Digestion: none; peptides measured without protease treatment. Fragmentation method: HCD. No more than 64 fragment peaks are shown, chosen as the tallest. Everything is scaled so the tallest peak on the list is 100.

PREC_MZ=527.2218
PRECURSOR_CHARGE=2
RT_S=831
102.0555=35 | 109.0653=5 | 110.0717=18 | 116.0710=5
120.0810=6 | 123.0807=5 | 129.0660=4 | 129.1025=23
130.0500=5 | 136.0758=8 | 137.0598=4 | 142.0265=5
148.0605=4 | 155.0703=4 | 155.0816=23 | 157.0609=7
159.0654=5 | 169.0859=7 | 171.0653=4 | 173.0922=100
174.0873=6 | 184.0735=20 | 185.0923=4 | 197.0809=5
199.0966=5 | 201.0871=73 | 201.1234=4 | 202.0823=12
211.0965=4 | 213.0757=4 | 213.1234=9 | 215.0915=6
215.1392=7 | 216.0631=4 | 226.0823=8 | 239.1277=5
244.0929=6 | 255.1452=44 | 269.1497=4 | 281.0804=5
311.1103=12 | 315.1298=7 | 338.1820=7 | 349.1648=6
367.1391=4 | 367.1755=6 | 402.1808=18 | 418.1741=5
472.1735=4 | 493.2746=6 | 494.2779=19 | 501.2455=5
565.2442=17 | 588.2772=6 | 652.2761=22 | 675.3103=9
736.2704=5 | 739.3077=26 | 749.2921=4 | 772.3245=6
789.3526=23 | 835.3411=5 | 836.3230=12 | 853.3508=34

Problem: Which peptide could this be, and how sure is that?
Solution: AENSSYM[Oxidation]HV
Confidence: 99%

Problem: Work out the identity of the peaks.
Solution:
255.1452 y2
402.1808 y3
565.2442 y4
652.2761 y5
739.3077 y6
853.3508 y7
201.0871 b2
315.1298 b3
338.1820 y3-CH4SO
501.2455 y4-CH4SO
588.2772 y5-CH4SO
675.3103 y6-CH4SO
789.3526 y7-CH4SO
835.3411 y7-H2O
836.3230 y7-NH3
418.1741 y7-H2O^2
173.0922 a2
174.0873 int NS-CO
184.0735 int NS-H2O
202.0823 int NS
226.0823 int EN-H2O
244.0929 int EN
102.0555 imm(E)
110.0717 imm(H)
136.0758 imm(Y)

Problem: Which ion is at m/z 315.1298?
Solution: m/z 315.1298, ion b3, the first 3 residues (AEN), charge 1+.

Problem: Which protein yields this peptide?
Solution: Protein kinase C and casein kinase substrate in neurons protein 1 (Pacsin1, Q61644), residues 256 to 264.

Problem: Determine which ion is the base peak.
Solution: The peak at m/z 173.0922 comes from a2, that is, the first 2 residues (AE), charge 1+, minus CO.

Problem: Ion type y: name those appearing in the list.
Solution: y2, y3, y4, y5, y6 and y7.